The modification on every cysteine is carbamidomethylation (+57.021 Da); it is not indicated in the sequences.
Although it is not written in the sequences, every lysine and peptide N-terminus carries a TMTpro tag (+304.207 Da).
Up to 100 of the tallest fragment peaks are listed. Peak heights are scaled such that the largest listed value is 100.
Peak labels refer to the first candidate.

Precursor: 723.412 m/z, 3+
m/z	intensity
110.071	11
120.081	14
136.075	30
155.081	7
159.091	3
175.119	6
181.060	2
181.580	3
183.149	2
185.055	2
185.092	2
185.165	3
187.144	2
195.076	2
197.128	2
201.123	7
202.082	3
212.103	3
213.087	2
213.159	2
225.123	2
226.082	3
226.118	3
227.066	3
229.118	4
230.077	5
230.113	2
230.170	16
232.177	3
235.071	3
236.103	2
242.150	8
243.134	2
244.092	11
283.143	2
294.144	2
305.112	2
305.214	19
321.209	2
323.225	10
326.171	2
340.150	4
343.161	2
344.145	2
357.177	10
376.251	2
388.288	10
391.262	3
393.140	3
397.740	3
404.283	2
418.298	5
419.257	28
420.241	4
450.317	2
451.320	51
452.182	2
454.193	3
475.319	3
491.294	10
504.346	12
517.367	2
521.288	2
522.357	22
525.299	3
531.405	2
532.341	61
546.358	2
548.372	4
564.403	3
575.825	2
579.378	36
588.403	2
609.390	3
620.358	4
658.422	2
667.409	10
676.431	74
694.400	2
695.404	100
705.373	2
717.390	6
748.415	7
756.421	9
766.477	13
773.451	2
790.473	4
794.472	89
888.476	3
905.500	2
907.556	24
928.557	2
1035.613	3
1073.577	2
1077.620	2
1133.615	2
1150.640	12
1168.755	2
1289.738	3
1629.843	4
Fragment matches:
  451.32 y1+ +K
  522.36 y2+ +A
  579.38 y3+ +G
  676.43 y4+ +P
  790.47 y5+ +N
  905.50 y6+ +D
  1133.62 y8+ +DL
  419.26 b1+ +N
  532.34 b2+ +I
  695.40 b3+ +Y
  794.47 b4+ +V
  907.56 b5+ +L
  1035.61 b6+ +Q
  1150.64 b7+ +D
  658.42 y4-H2O+
  773.45 y5-NH3+
  888.48 y6-NH3+
  1629.84 b12-NH3+
  391.26 a1+
  504.35 a2+
  667.41 a3+
  766.48 a4+
  155.08 internal-PG
  185.17 internal-VL-CO
  201.12 internal-DL-CO
  202.08 internal-DN-CO
  212.10 internal-NP
  213.16 internal-VL
  226.12 internal-PGA
  229.12 internal-DL
  230.08 internal-DN
  242.15 internal-LQ
  244.09 internal-QD
  343.16 internal-LDN
  344.15 internal-DLD
  357.18 internal-LQD
  136.08 imm. Y
  305.21 intact tag
Sequence: NIYVLQDLDNPGAK
ID confidence: firm
Other candidates: none
Mods: only the fixed ones
Elemental formula: C85[13C]14H160N20[15N]4O29
Theoretical neutral mass: 2167.2134 Da
Share of listed intensity explained: 75%
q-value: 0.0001
Protein match: X-ray repair cross-complementing protein 6 (Xrcc6, P23475)
Taxon: Mus musculus
Order taken from the database: none

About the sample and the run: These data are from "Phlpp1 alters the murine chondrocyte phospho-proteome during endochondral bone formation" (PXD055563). Derived from Mus musculus. Sample details: material: chondrocytes; extract: total protein (unenriched); fraction: 08. Proteolysis was carried out with trypsin. Recorded on Orbitrap Fusion Lumos.